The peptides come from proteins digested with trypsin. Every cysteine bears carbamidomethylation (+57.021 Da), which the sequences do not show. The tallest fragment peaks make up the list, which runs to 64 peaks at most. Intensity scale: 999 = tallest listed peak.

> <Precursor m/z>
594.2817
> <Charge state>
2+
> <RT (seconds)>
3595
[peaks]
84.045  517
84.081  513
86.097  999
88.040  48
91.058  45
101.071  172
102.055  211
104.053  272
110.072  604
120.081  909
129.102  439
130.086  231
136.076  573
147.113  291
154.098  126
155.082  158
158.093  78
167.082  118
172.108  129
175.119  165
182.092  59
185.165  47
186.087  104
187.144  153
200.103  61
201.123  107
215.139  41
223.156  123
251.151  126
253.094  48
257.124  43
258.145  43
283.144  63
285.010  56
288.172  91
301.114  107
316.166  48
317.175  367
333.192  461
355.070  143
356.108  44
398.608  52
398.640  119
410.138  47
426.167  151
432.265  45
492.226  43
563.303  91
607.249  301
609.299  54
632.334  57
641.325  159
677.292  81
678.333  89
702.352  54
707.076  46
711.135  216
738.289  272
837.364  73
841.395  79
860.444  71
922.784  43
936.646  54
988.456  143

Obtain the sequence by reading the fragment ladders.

The precursor m/z of 594.2817 at charge 2+ translates to a neutral mass of 1186.549 Da.

y series | from C-terminus | start H2O + H+ (19.018):
y1 147.113: +128.095 = K
y2 333.192: +186.079 = W
y3 432.265: +99.073 = V
y4 563.303: +131.038 = M
y5 678.333: +115.030 = D
y6 841.395: +163.062 = Y
y7 988.456: +147.061 = F
From the last y ion to the intact peptide (MH+): 199.10 = a gap (could be A + Q, in either order)

Sequence with mass gaps: [199.10]FYDMVWK.

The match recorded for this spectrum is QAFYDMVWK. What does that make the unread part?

199.10: QA, 199.096 by calculation
The peptide's calculated mass is 1186.548 Da.

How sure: very strong, 99%
Annotation: 120.081 immonium F; 136.076 immonium Y; 84.045 immonium Q-17; 84.081 immonium K-17; 333.192 y2; 129.102 y1-18; 607.249 b5-18; 147.113 y1; 104.053 immonium M; 738.289 b6-18; 130.086 y1-17; 101.071 a1; 426.167 internal FYD; 988.456 y7; 172.108 a2; 563.303 y4; 678.333 y5; 841.395 y6; 837.364 b7-18; 200.103 b2; 182.092 b2-18; 316.166 y2-17; 88.040 immonium D; 410.138 internal YDM; 432.265 y3; 492.226 b4-18